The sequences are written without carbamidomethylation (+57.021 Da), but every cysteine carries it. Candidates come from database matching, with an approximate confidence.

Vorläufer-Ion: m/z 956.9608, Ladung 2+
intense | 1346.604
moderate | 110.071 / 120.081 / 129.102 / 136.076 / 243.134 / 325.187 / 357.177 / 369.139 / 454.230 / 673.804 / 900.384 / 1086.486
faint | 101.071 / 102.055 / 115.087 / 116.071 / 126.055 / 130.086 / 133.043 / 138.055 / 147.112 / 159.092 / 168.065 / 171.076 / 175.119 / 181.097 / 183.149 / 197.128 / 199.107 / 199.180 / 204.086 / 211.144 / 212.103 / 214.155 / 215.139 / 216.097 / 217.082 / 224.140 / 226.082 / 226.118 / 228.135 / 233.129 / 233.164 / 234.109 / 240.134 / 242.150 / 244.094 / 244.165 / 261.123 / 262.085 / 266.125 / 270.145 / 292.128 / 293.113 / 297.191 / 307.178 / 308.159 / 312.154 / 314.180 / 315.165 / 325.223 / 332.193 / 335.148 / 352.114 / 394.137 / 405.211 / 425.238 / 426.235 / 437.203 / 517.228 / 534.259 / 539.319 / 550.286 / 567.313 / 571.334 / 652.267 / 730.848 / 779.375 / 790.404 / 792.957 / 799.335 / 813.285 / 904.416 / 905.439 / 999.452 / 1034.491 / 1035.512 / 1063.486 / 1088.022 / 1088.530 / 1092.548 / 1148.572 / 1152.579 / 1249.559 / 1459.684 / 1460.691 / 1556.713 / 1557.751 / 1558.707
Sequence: LENPLPYSVTFSTECR (confidence 99%)
Modified residues: only the fixed ones
Chemical formula: C84H129N21O28S
Error: +1.8 ppm
Intensity explained: 55%
Protein: Hydrocephalus-inducing protein homolog (HYDIN, Q4G0P3)
Position in protein: 4854-4869
Organism: Homo sapiens
Measured neutral mass: 1911.907 Da
Stretches of unproven order: L1-E2, S12-E14
Peak labels: [(102.055, "E immonium"), (120.081, "F immonium"), (133.043, "C(cam) immonium"), (136.076, "Y immonium"), (175.119, "y1"), (183.149, "internal-PL-CO"), (211.144, "internal-PL"), (212.103, "internal-NP"), (215.139, "a2"), (216.097, "internal-EN-CO"), (226.082, "internal-EN-H2O"), (233.129, "internal-PY-CO"), (243.134, "b2"), (244.094, "internal-EN"), (261.123, "internal-PY"), (325.187, "internal-NPL"), (335.148, "y2"), (357.177, "b3"), (426.235, "a4"), (437.203, "b4-NH3"), (454.230, "b4"), (539.319, "a5"), (550.286, "b5-NH3"), (567.313, "b5"), (652.267, "y5"), (673.804, "y11(2+)"), (799.335, "y6"), (900.384, "y7"), (999.452, "y8"), (1086.486, "y9"), (1249.559, "y10"), (1346.604, "y11"), (1459.684, "y12"), (1460.691, "y12 isotope")]

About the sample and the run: The sample was sourced from Homo sapiens. Conditions of this sample: material: ejaculated spermatozoa. Proteins were digested with trypsin. Dissociation method: HCD.